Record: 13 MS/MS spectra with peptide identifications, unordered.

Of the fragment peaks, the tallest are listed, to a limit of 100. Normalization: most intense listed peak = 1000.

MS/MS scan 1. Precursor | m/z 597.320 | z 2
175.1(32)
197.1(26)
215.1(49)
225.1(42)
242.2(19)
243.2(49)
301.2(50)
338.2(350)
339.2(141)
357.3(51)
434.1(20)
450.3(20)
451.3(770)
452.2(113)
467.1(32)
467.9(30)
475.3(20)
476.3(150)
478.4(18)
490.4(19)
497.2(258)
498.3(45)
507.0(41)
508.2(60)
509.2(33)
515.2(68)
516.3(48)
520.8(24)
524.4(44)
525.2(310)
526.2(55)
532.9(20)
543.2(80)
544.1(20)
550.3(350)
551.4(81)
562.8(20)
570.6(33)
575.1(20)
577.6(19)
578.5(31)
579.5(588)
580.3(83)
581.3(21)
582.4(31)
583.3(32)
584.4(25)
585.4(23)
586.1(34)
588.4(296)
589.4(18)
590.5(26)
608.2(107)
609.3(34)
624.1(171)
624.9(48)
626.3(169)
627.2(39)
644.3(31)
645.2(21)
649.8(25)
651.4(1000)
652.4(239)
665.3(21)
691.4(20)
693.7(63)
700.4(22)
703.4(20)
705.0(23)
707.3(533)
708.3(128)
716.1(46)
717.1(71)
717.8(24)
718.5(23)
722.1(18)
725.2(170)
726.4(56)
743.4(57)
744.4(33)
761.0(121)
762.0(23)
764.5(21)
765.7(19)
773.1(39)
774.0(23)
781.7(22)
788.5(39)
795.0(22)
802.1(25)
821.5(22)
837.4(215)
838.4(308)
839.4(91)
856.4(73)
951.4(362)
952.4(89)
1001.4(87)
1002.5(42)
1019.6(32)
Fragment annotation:
ion	m/z
y5	651.4
y3	451.3
y7	951.4
y4	550.3
y2	338.2
b4-H2O	525.2
b7-H2O	838.4
precursor-H2O++	588.4
y5 isotope	652.4
y6	837.4
b5-H2O	626.3
y7++	476.3
y3 isotope	452.2
y7 isotope	952.4
b8-H2O	1001.4
y4 isotope	551.4
b4	543.2
b7	856.4
b6	743.4
b3	357.3
a2	215.1
b2	243.2
b2-H2O	225.1
b6 isotope	744.4
b8	1019.6
y1	175.1
b5	644.3
b4 isotope	544.1
Candidate peptides: {"EINWTVLYR": "99%"}
Molecular formula: C56H84N14O15
Theoretical neutral mass: 1192.6241 Da
Bond coverage: 7 of 8
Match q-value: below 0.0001

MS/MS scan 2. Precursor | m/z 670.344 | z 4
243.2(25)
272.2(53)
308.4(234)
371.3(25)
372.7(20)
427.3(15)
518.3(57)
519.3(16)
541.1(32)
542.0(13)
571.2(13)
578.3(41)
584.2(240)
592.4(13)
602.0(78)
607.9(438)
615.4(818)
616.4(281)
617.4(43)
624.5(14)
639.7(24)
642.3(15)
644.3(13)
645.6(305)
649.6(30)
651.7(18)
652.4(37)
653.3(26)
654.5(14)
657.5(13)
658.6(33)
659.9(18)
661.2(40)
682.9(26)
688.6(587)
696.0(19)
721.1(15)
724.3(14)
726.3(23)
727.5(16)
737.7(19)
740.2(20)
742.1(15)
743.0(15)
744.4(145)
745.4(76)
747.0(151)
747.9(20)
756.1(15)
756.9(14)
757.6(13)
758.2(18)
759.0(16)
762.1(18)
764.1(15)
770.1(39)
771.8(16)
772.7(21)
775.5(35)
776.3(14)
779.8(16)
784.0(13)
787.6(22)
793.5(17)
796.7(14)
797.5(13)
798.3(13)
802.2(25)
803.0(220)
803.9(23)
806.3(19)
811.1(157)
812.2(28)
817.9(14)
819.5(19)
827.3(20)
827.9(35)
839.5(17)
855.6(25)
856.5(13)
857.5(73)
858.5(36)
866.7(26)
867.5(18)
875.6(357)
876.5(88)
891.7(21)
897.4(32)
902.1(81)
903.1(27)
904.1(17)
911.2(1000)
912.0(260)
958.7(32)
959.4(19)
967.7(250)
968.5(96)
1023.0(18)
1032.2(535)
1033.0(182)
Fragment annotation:
ion	m/z
y15++	911.2
b5	615.4
y17+++	688.6
y17++	1032.2
y15+++	607.9
y16+++	645.6
b5 isotope	616.4
b5++	308.4
y13++	811.1
b6	744.4
y15-H2O++	902.1
y6	775.5
b6-H2O	726.3
Candidate peptides: {"EIQPFENTVMMRNLLSVQC(+57.02)QIK": "90%", "EAYHSNQILHSLVQEALEPFVPR via the M+1 peak": "5%"}
Molecular formula: C115H192N32O35S3
Theoretical neutral mass: 2677.3390 Da
Bond coverage: 5 of 21
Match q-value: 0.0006

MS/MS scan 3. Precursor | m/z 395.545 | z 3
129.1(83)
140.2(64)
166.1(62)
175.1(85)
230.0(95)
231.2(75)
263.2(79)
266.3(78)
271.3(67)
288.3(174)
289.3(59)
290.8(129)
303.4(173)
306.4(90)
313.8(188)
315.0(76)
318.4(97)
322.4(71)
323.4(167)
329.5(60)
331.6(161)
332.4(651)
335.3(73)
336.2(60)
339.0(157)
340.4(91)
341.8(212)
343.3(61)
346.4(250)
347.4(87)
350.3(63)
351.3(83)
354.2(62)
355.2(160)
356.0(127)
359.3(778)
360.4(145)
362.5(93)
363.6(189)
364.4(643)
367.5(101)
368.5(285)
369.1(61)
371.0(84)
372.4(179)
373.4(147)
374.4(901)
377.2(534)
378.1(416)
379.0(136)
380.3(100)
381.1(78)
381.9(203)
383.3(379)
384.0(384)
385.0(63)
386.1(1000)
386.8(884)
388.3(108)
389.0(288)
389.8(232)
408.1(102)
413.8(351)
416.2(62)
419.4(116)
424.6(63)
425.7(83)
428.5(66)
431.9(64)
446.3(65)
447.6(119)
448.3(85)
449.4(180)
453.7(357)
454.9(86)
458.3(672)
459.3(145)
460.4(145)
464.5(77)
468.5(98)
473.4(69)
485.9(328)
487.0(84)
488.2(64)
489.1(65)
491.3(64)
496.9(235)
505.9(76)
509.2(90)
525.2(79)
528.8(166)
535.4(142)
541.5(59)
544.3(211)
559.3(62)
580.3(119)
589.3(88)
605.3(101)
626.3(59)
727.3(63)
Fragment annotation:
ion	m/z
y3	359.3
y4	458.3
b7++	364.4
b8++	413.8
b9++	449.4
y2	288.3
y5++	303.4
y10++	528.8
y6++	339.0
y4 isotope	459.3
y3 isotope	360.4
b6++	290.8
b6	580.3
y5	605.3
b4	380.3
b5	509.2
y1	175.1
b2	266.3
b10++	505.9
y8++	431.9
b7	727.3
Candidate peptides: {"KHGGEAM(+15.99)VAIR": "99%"}
Molecular formula: C49H85N17O15S
Theoretical neutral mass: 1183.6132 Da
Bond coverage: 10 of 10
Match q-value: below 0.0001
Taxon: Magallana gigas

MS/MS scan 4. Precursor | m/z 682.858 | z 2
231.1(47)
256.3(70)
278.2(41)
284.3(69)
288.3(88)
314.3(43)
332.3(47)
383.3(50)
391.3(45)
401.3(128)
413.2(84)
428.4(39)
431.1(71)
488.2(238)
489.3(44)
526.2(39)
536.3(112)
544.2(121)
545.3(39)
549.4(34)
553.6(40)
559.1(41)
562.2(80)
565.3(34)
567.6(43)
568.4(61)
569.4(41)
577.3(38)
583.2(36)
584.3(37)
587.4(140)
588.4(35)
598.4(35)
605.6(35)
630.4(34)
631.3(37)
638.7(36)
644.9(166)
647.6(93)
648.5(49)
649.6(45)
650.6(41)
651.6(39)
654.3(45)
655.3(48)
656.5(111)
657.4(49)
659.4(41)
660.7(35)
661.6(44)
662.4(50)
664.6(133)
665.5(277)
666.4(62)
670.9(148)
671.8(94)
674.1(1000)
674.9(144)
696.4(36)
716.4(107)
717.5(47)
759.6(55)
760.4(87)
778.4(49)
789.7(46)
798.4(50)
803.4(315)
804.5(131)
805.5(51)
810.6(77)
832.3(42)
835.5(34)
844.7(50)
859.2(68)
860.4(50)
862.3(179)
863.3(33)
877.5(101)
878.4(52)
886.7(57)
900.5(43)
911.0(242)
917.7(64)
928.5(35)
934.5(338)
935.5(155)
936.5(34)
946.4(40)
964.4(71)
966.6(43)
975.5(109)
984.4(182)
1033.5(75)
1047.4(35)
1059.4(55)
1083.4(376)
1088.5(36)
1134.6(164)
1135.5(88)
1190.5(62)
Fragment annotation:
ion	m/z
precursor-H2O++	674.1
y8	934.5
y7	803.4
y4	488.2
y10	1134.6
y8 isotope	935.5
y5	587.4
y7 isotope	804.5
y3	401.3
b5-H2O	544.2
y6	716.4
b8	877.5
y2	288.3
y10 isotope	1135.5
b4-H2O	413.2
b5	562.2
y9	1033.5
b9	964.4
b4	431.1
b11	1190.5
b8 isotope	878.4
b7	778.4
b2	231.1
b3	332.3
y6 isotope	717.5
y4 isotope	489.3
b9-H2O	946.4
b5-H2O isotope	545.3
b6-H2O	631.3
y5 isotope	588.4
Candidate peptides: {"TETVMSEVSLIR": "99%"}
Molecular formula: C57H101N15O21S
Theoretical neutral mass: 1363.7017 Da
Bond coverage: 10 of 11
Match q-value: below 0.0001

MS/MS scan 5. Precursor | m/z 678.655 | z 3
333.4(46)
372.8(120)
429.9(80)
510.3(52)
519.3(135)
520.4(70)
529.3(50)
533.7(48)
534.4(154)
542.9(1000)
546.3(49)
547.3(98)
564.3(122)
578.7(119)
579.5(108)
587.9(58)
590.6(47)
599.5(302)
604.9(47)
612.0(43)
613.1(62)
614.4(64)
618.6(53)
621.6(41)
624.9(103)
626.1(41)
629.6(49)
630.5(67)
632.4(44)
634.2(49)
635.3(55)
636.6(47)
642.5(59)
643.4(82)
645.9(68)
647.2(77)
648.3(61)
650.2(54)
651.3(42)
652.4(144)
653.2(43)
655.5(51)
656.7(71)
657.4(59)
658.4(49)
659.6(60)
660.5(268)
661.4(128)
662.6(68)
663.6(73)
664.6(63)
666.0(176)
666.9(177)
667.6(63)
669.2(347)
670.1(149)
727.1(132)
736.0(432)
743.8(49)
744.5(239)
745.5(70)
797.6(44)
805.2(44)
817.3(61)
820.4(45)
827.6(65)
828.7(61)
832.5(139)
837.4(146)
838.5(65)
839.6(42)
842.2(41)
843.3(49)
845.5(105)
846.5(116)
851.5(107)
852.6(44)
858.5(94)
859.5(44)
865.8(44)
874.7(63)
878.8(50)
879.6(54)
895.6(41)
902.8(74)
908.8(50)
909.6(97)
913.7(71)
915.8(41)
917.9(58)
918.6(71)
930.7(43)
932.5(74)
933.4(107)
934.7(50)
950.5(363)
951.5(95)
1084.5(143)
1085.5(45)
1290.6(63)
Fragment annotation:
ion	m/z
y9++	542.9
y12++	736.0
b9	950.5
y10++	599.5
y6	744.5
b8	837.4
y9	1084.5
y4	519.3
y12-H2O++	727.1
b6	564.3
y6++	372.8
b15++	851.5
b9-NH3	933.4
b6-NH3	547.3
b9 isotope	951.5
y7	858.5
b9-H2O	932.5
y6 isotope	745.5
b12++	645.9
b8 isotope	838.5
b12	1290.6
b8-NH3	820.4
y9 isotope	1085.5
y7 isotope	859.5
Candidate peptides: {"GAASNYLC(+57.02)LPENPQWGTR": "99%"}
Molecular formula: C88H132N26O28S
Theoretical neutral mass: 2032.9425 Da
Bond coverage: 7 of 17
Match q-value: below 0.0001

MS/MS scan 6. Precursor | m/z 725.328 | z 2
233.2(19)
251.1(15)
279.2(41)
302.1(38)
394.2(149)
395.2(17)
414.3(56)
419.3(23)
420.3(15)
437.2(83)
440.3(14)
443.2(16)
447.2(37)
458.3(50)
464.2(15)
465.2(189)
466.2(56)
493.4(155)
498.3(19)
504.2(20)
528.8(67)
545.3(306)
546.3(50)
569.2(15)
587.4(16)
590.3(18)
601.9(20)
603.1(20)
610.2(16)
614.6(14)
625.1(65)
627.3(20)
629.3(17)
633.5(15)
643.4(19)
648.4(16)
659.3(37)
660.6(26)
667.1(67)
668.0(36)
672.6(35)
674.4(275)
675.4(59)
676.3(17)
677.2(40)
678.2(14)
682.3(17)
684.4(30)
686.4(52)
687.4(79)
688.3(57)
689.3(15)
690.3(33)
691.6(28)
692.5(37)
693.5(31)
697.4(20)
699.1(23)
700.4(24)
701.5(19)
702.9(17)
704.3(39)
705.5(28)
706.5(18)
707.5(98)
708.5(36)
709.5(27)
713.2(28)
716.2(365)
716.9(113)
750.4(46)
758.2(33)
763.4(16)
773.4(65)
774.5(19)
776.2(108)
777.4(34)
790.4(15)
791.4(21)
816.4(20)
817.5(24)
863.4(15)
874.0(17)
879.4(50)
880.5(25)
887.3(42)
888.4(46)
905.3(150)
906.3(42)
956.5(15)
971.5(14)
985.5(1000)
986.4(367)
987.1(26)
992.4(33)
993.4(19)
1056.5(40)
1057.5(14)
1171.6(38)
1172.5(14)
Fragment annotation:
ion	m/z
y9	985.5
y9 isotope	986.4
precursor-H2O++	716.2
y5	545.3
y6	674.4
b4	465.2
y9++	493.4
b8	905.3
b3	394.2
b7	776.2
a4	437.2
y10++	528.8
y7	773.4
y6 isotope	675.4
b4 isotope	466.2
y5 isotope	546.3
y8	888.4
b8 isotope	906.3
b8-H2O	887.3
b2	279.2
b6	677.2
y10	1056.5
y11	1171.6
b4-H2O	447.2
b7 isotope	777.4
b7-H2O	758.2
y7 isotope	774.5
b3 isotope	395.2
b6 isotope	678.2
y10 isotope	1057.5
y11 isotope	1172.5
Candidate peptides: {"YDDAPDVEPTTAR": "99%"}
Molecular formula: C61H92N16O25
Theoretical neutral mass: 1448.6420 Da
Bond coverage: 7 of 12
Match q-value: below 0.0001

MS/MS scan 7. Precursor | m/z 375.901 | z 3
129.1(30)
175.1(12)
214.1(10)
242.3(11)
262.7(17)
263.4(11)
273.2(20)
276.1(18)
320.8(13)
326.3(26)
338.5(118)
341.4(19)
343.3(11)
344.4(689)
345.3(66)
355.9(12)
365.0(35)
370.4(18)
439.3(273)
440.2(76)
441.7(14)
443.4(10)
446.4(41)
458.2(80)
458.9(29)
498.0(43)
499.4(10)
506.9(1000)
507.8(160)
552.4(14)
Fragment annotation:
ion	m/z
y9++	506.9
y6++	344.4
b4	439.3
y9+++	338.5
y8++	458.2
b4 isotope	440.2
y9-H2O++	498.0
y4	446.4
y1-H2O	129.1
Candidate peptides: {"IPLDLKPTTK": "99%"}
Molecular formula: C52H92N12O15
Theoretical neutral mass: 1124.6805 Da
Bond coverage: 4 of 9
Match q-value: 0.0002

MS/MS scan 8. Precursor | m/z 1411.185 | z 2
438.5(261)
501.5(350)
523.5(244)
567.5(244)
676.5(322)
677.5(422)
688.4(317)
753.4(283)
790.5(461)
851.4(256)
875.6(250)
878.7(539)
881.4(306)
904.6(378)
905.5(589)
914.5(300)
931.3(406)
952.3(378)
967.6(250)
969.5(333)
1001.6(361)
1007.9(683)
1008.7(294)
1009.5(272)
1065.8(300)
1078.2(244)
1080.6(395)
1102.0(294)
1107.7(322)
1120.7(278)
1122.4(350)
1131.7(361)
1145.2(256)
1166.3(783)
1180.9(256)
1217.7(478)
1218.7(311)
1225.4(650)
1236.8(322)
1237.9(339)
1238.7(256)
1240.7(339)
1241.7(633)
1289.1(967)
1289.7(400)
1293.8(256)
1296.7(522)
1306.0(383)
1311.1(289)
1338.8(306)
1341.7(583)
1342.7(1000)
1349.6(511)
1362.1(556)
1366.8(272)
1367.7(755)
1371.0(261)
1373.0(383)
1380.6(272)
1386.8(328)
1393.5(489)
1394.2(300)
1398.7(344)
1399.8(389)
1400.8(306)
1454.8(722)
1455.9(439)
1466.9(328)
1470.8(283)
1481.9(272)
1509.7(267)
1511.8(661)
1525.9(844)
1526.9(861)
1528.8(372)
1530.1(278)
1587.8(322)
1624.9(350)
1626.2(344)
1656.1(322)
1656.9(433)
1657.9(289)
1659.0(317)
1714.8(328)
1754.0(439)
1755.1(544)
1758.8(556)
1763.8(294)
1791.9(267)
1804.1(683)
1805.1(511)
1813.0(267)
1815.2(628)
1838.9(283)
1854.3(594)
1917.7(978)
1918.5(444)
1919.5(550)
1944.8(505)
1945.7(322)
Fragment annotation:
ion	m/z
y14 isotope	1526.9
y14	1525.9
b12	1367.7
y13	1454.8
y12	1341.7
y16 isotope	1755.1
b11	1296.7
b12-H2O	1349.6
y13 isotope	1455.9
y16	1754.0
y23++	1289.7
y10	1080.6
y15	1624.9
y11	1240.7
b8	969.5
b7-NH3	881.4
y9	967.6
y5	567.5
Candidate peptides: {"QDFTYNEAVEVAITC(+57.02)LSTVLSADFK": "90%"}
Molecular formula: C125H193N29O43S
Theoretical neutral mass: 2820.3528 Da
Bond coverage: 11 of 24
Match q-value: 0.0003

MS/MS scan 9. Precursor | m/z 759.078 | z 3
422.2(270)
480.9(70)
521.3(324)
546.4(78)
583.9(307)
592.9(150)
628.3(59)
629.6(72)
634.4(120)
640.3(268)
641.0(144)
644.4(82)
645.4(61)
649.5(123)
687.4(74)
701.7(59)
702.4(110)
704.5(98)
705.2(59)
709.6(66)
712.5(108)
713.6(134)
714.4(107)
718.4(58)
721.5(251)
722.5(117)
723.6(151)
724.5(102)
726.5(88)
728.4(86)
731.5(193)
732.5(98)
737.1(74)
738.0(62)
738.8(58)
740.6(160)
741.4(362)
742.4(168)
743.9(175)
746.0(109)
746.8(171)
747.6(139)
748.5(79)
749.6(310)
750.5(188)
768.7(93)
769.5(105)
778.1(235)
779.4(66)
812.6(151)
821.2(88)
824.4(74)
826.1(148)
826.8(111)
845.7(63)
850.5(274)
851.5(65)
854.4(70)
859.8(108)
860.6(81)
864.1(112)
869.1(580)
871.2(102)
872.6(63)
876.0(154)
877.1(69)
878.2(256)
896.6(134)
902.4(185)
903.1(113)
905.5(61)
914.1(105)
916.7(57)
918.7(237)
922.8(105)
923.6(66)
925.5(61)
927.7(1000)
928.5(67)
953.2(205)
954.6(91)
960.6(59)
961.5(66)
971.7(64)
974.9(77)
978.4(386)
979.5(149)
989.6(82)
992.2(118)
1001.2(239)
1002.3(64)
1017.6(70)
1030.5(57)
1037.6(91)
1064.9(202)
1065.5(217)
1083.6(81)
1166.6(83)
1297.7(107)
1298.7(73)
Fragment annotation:
ion	m/z
b17++	927.7
b16-H2O++	869.1
y8	978.4
y4	521.3
b11-H2O++	583.9
y7	850.5
y3	422.2
b16++	878.2
y6	721.5
b18++	1001.2
b17-H2O++	918.7
b14++	778.1
b15-H2O++	812.6
b11++	592.9
y8 isotope	979.5
b13++	713.6
b12++	649.5
y5	634.4
b18-H2O++	992.2
y6 isotope	722.5
b12	1297.7
y6-NH3 or b13-H2O++	704.5
b9	954.6
b11-H2O	1166.6
b10	1083.6
y9++	546.4
b8-NH3	824.4
b12 isotope	1298.7
y7 isotope	851.5
y16++	925.5
y8-H2O	960.6
Candidate peptides: {"VVQVGDKDIETIQESIVFQK": "99%"}
Molecular formula: C101H167N25O34
Theoretical neutral mass: 2274.2107 Da
Bond coverage: 11 of 19
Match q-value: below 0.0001

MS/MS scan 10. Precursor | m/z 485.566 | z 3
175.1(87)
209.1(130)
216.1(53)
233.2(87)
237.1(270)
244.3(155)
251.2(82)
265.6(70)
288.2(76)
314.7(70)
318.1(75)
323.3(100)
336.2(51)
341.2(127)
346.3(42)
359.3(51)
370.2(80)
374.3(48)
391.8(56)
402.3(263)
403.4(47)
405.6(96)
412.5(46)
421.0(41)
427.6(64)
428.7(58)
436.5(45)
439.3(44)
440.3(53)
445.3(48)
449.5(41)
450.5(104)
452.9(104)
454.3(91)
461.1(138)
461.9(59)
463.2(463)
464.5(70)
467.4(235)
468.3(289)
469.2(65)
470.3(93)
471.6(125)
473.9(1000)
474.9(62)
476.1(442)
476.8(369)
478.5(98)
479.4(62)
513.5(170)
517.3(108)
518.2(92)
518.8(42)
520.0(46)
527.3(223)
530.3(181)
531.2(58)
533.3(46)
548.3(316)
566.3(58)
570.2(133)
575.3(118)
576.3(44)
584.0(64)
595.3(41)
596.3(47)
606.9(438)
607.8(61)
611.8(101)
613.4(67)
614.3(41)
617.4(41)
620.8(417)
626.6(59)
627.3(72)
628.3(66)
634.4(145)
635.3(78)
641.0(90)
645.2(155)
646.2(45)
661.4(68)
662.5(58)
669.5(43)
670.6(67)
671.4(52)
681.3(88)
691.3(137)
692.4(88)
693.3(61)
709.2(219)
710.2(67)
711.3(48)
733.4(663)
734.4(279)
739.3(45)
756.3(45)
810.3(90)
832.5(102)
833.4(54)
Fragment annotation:
ion	m/z
b8++	463.2
b5-H2O	548.3
y3	402.3
b9++	527.3
y4	530.3
y5	645.2
b6++	341.2
b10-H2O++	575.3
y5++	323.3
b7++	405.6
b8-H2O++	454.3
b7	810.3
b11++	641.0
b6	681.3
y1	175.1
y2	288.2
b5	566.3
y4 isotope	531.2
y3 isotope	403.4
y5 isotope	646.2
Candidate peptides: {"VEHISDEDQNIR": "99%"}
Molecular formula: C59H95N19O24
Theoretical neutral mass: 1453.6797 Da
Bond coverage: 7 of 11
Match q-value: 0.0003

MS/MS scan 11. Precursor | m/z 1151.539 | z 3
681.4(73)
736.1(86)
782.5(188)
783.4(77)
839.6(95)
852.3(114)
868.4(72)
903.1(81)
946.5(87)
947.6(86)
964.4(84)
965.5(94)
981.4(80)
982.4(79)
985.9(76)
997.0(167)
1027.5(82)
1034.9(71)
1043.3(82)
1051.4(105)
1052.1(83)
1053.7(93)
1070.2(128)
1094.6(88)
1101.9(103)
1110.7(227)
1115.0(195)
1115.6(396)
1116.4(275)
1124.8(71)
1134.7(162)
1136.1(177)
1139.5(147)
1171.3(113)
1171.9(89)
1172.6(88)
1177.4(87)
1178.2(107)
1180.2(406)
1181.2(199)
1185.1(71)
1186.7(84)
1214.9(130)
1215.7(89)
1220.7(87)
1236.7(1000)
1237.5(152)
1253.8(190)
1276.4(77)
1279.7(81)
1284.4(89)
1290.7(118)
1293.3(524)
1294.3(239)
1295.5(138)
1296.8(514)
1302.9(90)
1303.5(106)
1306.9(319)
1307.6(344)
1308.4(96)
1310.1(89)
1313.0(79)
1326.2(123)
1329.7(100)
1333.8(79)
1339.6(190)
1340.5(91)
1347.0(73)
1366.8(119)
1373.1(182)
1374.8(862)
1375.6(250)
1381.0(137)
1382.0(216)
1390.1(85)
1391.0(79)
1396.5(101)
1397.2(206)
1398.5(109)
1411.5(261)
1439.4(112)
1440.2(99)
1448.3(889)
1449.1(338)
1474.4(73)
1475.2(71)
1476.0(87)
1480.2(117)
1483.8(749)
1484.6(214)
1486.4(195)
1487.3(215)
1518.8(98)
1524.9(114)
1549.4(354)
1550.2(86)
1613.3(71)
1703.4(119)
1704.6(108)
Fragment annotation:
ion	m/z
y21++	1236.7
y24++	1448.3
y23++	1374.8
y25++	1483.8
y22++	1293.3
y20++	1180.2
y26++	1549.4
b26++	1518.8
b9	1094.6
y8 or b18++	1027.5
b8	981.4
b11-H2O	1333.8
y5	681.4
b7	868.4
y27++	1613.3
Candidate peptides: {"INQMAFYILQEQETAMAAEKDNTMYTEIR": "98%"}
Molecular formula: C149H234N38O50S3
Theoretical neutral mass: 3451.6098 Da
Bond coverage: 10 of 28
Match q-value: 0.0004

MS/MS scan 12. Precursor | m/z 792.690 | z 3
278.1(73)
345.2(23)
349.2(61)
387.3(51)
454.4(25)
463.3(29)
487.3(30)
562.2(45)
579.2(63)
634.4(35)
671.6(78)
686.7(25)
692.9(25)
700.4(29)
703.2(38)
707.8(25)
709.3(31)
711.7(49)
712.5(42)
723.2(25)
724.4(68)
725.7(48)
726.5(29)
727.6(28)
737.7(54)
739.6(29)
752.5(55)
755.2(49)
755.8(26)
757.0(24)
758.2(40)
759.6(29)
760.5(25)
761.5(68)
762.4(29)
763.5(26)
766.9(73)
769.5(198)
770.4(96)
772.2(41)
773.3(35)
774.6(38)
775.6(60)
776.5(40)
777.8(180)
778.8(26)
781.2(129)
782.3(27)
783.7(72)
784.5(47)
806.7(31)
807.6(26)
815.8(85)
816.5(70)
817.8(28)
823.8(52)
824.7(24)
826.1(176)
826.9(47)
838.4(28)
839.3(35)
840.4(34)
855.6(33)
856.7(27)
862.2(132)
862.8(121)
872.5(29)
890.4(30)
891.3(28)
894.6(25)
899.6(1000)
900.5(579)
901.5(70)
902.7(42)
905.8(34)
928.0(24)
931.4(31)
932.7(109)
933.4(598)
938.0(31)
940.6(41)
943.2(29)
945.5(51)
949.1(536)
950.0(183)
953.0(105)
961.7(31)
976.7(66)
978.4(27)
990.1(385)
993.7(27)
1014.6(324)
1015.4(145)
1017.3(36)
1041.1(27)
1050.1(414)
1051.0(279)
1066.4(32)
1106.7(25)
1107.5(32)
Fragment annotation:
ion	m/z
y16++	899.6
y17++	949.1
y19++	1050.1
y18++	1014.6
y14++	769.5
y15++	826.1
y7	781.2
b15-H2O++	862.8
b2	278.1
b5	579.2
b3	349.2
y6	634.4
b7	839.3
y5	487.3
y8	838.4
y7 isotope	782.3
Candidate peptides: {"YNAMVFIDEC(+57.02)HGTGFFGPTGR": "99%"}
Molecular formula: C106H150N28O31S2
Theoretical neutral mass: 2375.0463 Da
Bond coverage: 10 of 20
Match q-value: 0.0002

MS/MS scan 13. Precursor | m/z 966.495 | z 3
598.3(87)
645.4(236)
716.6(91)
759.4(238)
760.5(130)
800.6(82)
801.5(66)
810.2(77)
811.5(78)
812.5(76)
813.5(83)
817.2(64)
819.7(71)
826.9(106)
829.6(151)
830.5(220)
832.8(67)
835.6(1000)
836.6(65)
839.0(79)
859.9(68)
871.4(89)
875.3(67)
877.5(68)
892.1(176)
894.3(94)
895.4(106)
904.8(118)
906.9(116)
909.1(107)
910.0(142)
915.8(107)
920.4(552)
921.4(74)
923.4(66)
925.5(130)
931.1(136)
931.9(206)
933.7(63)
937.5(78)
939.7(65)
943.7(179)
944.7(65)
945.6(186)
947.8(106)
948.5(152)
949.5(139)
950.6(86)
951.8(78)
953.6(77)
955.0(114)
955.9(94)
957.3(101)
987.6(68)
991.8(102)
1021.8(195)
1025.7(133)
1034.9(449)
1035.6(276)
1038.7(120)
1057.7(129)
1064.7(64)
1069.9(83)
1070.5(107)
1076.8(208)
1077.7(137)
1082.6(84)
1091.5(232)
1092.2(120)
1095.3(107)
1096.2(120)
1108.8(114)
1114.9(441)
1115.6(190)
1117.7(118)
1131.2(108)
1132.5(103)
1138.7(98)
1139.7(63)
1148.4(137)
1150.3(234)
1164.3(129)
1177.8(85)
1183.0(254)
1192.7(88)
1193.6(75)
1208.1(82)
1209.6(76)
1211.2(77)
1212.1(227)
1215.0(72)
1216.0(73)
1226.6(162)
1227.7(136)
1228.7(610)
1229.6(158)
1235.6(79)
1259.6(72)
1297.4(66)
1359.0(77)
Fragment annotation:
ion	m/z
y15++	835.6
b12	1228.7
b20++ or y19++	1034.9
y6	759.4
y5	645.4
y20++	1091.5
y7	830.5
b11	1115.6
y8	943.7
y16++	892.1
b12 isotope	1229.6
b8	829.6
y21++	1148.4
y8-H2O	925.5
y6 isotope	760.5
y9	1057.7
y18++	991.8
b8-H2O	811.5
b17++	877.5
b10	987.6
y8 isotope	944.7
Candidate peptides: {"SQSNSVILSAQIPDVDVSNLANPIEMR": "99%"}
Molecular formula: C122H205N35O44S
Theoretical neutral mass: 2896.4600 Da
Bond coverage: 13 of 26
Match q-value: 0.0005
Taxon: Magallana gigas

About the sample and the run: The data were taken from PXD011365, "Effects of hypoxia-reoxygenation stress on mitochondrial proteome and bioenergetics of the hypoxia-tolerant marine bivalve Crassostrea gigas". Species sampled: Magallana gigas. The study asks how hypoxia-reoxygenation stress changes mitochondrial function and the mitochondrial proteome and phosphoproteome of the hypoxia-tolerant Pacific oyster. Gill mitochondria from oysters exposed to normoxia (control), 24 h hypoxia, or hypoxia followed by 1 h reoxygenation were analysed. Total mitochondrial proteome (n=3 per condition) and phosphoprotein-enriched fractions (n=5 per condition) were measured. The digest was prepared with trypsin. Fragment tolerance: 0.5 m/z.